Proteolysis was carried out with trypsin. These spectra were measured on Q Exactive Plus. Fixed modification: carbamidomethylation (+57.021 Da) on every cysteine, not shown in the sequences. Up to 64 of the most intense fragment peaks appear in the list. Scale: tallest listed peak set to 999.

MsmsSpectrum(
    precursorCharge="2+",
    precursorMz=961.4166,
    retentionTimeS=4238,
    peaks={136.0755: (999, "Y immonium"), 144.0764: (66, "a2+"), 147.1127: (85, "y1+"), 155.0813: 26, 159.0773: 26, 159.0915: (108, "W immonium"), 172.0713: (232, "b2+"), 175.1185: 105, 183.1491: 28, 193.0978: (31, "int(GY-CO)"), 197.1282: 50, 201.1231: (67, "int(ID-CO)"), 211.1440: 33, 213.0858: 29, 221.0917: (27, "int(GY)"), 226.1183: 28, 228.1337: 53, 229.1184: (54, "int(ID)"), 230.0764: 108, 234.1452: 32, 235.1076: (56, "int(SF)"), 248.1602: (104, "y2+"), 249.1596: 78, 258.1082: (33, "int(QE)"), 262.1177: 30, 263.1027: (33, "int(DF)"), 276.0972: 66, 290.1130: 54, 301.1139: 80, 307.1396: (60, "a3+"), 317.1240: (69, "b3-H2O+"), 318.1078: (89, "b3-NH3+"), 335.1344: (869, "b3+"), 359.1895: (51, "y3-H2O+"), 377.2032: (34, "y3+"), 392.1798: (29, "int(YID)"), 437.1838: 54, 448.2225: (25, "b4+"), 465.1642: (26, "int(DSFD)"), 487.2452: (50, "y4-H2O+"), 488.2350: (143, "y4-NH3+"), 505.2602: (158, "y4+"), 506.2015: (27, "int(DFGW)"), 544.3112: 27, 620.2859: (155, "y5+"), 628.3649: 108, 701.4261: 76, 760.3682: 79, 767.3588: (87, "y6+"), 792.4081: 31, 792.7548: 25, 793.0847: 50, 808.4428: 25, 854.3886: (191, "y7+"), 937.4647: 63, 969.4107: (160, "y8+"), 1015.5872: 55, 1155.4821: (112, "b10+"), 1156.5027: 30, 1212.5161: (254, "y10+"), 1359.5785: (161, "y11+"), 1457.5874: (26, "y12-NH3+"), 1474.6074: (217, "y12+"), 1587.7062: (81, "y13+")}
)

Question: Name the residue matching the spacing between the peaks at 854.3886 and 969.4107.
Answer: The gap is 115.0221, which matches aspartate (D), residue mass 115.0269.

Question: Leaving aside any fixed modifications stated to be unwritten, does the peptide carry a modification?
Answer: No, nothing to report.

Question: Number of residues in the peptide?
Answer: 16 residues long.

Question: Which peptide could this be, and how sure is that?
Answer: NGYIDFGWDSFDQETK
Assignment confidence: 0.99

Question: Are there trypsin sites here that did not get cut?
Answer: No missed cleavages.

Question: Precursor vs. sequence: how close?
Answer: Since the calculated m/z is 961.4156, the error works out to +1.1 ppm.

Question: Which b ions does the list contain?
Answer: b2, b3, b4 and b10.